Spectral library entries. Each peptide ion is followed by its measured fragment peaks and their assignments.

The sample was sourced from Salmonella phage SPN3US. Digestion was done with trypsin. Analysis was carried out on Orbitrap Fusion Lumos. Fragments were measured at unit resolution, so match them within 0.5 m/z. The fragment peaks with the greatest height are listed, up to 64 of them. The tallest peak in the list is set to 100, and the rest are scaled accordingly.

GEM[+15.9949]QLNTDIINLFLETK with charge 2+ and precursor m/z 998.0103
120.06: 53 (Imm-F)
136.02: 39
171.07: 56
175.23: 47
187.14: 33 (b2)
226.06: 28
227.16: 29
248.10: 62 (y2)
276.14: 62
314.12: 43
315.24: 34
334.16: 63 (b3)
339.16: 33
351.10: 42
359.21: 45
377.22: 48 (y3)
427.18: 32
461.09: 48
462.20: 85 (b4)
463.23: 33 (b4 isotope)
490.34: 80 (y4)
491.30: 30 (y4 isotope)
504.23: 28
511.27: 32
532.21: 49
533.31: 40
547.30: 56 (a5)
557.22: 30 (b5-H2O)
558.23: 56 (b5-NH3)
559.23: 32
572.25: 29
575.23: 90 (b5)
576.21: 54
630.30: 41
637.29: 100 (y5)
638.26: 62
654.35: 28 (y11²⁺)
669.33: 29
732.53: 79
750.41: 33 (y6)
758.34: 38
768.45: 30
790.41: 31 (b7)
801.61: 29
864.42: 63 (y7)
865.44: 68
896.55: 30
926.49: 28
966.54: 38
977.61: 60 (y8)
978.56: 78
980.40: 35
989.46: 57
1075.46: 30
1090.63: 32 (y9)
1091.57: 31
1125.46: 31
1188.63: 31
1205.48: 28
1206.56: 42
1307.68: 50
1421.67: 65
1464.65: 30
1534.81: 28
Certainty: 0.99

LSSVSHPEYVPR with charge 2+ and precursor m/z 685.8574
110.14: 18 (Imm-H)
129.11: 10
147.12: 6
154.99: 5
157.15: 11 (y1-H2O)
159.17: 8
173.25: 12
175.17: 13 (y1)
183.10: 8 (b2-H2O)
185.18: 12
187.12: 5
197.10: 6
201.10: 16 (b2)
225.16: 15
252.13: 10
255.18: 6 (y2-NH3)
270.11: 29 (b3-H2O)
272.15: 15 (y2)
278.12: 6
288.18: 6 (b3)
335.17: 7
341.21: 5
369.29: 7 (b4-H2O)
371.28: 7 (y3)
375.22: 8
380.57: 6 (y6²⁺)
399.19: 6
401.32: 7
440.25: 5
449.21: 12 (y7²⁺)
459.25: 8
473.22: 10
484.29: 6
492.71: 10 (y8²⁺)
518.32: 11
534.22: 11 (y4)
542.31: 7 (y9²⁺)
550.27: 45 (b10²⁺)
565.29: 6
583.27: 12 (a6)
585.68: 15 (y10²⁺)
587.39: 14
593.49: 16
596.32: 8
611.27: 10 (b6)
629.33: 10 (y11²⁺)
636.28: 6
663.43: 5 (y5)
668.28: 5
676.97: 11 (parent-H2O²⁺)
701.36: 7
727.37: 6
760.33: 100 (y6)
761.32: 9 (y6 isotope)
856.37: 7
897.42: 15 (y7)
938.39: 6
967.46: 6 (y8-NH3)
984.45: 34 (y8)
1002.48: 5
1035.44: 5
1083.48: 5 (y9)
1099.41: 7 (b10)
1170.49: 9 (y10)
Certainty: 0.99

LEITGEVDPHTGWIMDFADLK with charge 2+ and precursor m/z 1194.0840
129.06: 28 (y1-H2O)
130.01: 13
141.05: 12
147.13: 43 (y1)
175.04: 16
187.20: 12
215.12: 49 (a2)
226.14: 15 (b2-NH3)
229.12: 14
235.06: 26
242.13: 13 (y2-H2O)
243.13: 100 (b2)
247.15: 15
260.20: 67 (y2)
288.10: 30
326.10: 13
327.24: 13
344.05: 15
356.10: 36 (b3)
375.17: 29 (y3)
383.20: 14
401.08: 36
412.30: 14
439.28: 12 (b4-H2O)
446.26: 24 (y4)
457.27: 18 (b4)
473.30: 13
484.21: 18
499.14: 12
500.17: 24
502.18: 29
512.23: 15
514.21: 16 (b5)
530.26: 37
546.26: 14 (b10²⁺)
571.28: 16
578.36: 12
579.29: 12
593.25: 47 (y5)
611.27: 13
615.20: 27
625.06: 20
629.19: 14
643.31: 40 (b6)
686.33: 22
687.24: 13
692.26: 16
708.38: 26 (y6)
717.44: 17 (y12²⁺)
722.23: 13
756.68: 23
765.69: 31 (y13²⁺)
837.18: 12
839.31: 37 (y7)
856.41: 15
857.41: 29 (b8)
887.26: 19
888.20: 12
938.22: 27
952.35: 14 (y8)
1064.45: 13
1271.39: 32
1296.36: 17
1530.45: 28
Certainty: 0.99